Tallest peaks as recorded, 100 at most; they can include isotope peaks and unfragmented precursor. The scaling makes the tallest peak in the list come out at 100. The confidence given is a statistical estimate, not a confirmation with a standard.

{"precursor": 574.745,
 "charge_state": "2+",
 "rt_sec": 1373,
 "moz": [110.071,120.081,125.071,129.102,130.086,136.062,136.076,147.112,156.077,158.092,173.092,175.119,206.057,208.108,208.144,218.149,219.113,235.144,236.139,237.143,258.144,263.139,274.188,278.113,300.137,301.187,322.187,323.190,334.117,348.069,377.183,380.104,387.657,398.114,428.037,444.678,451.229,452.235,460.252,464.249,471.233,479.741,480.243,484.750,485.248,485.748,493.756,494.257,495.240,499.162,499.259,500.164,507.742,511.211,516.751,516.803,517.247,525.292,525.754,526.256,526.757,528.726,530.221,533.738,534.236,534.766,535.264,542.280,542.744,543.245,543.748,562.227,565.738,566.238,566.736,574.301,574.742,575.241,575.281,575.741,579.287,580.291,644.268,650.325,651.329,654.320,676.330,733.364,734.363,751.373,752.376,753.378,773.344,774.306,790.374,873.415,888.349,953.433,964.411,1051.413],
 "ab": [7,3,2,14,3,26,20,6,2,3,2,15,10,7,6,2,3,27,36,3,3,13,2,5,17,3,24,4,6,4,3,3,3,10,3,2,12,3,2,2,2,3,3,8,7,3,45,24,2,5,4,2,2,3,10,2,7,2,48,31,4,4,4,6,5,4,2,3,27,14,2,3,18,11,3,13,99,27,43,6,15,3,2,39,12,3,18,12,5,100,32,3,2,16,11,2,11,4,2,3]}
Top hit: [+42.0106]-M[+15.9949]KT[+79.9663]AQEFR, confident, 99%
Explained intensity: 41% | Bond coverage: 5 of 7 | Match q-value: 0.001 | Source protein: Elongation factor P (efp, Q9HZZ2) | Location: 1-8 | Taxon: Pseudomonas aeruginosa | Neutral mass: 1147.475 Da
Assigned peaks: y1 = 175.119 | y2 = 322.187 | y3 = 451.229 | y4 = 579.287 | y5 = 650.325 | b3 = 499.162 | y1-NH3 = 158.092 | y6-H3PO4 = 733.364 | b2-H2O = 300.137 | parent-H3PO4^2 = 525.754 | parent-CH4SO^2 = 542.744 | parent-H2O^2 = 565.738 | parent^2 = 574.742 | immonium F = 120.081 | y2 M+1 = 323.190 | y3 M+1 = 452.235 | b3 M+1 = 500.164 | parent-H3PO4^2 M+1 = 526.256 | parent-H3PO4^2 M+2 = 526.757 | parent-CH4SO^2 M+1 = 543.245 | parent-CH4SO^2 M+2 = 543.748 | parent-H2O^2 M+1 = 566.238 | parent-H2O^2 M+2 = 566.736 | parent^2 M+1 = 575.241 | parent^2 M+2 = 575.741 | y4 M+1 = 580.291 | y5 M+1 = 651.329 | y6-H3PO4 M+1 = 734.363

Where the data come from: This one is from Pseudomonas aeruginosa PAO1. Recorded for this sample: strain: PAO1; genotype: overexpression of pfkA-pfkB-pfpC (KKP) from pHERD20T; treatment: L-arabinose induction; medium: LB with ampicillin. Proteins were subjected to digestion with trypsin. Instrument and fragmentation method: Q Exactive HF, HCD.